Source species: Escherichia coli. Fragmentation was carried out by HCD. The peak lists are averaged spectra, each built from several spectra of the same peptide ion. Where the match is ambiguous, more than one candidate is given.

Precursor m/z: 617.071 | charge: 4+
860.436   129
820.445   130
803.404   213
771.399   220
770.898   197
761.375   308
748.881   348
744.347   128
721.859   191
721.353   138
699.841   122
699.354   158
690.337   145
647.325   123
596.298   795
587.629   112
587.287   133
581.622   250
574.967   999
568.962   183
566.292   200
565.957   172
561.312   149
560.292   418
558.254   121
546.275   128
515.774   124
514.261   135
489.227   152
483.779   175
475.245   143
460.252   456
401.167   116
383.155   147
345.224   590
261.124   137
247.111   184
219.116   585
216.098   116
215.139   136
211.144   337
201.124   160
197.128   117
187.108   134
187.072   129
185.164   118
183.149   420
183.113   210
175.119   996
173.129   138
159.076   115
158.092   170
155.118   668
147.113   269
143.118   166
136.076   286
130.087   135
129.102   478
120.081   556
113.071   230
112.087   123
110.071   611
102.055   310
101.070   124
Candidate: PLLLM[Oxidation]HITQGVAGEEVNTAHYR
Assignment confidence: 90%
Mods: oxidation on M5 | Formula: C108H173N31O33S | Monoisotopic mass: 2464.2533 Da | Share of listed intensity explained: 28% | Source protein: Iron-sulfur cluster assembly protein SufD (sufD, P77689) | Position in protein: 151-172
Annotation:
* 175.119 = y(1)
* 110.071 = imm(H)
* 183.149 = a(2)
* 211.144 = b(2)
* 102.055 = imm(E)
* 761.375 = y(6)
* 136.076 = imm(Y)
* 803.404 = b(15)++
* 158.092 = y(1)-NH3
* 475.245 = y(3)
* 860.436 = y(7)
* 744.347 = y(6)-NH3
* 546.275 = y(4)
* 101.070 = imm(Q)
* 647.325 = y(5)
* 112.087 = imm(R-NH3)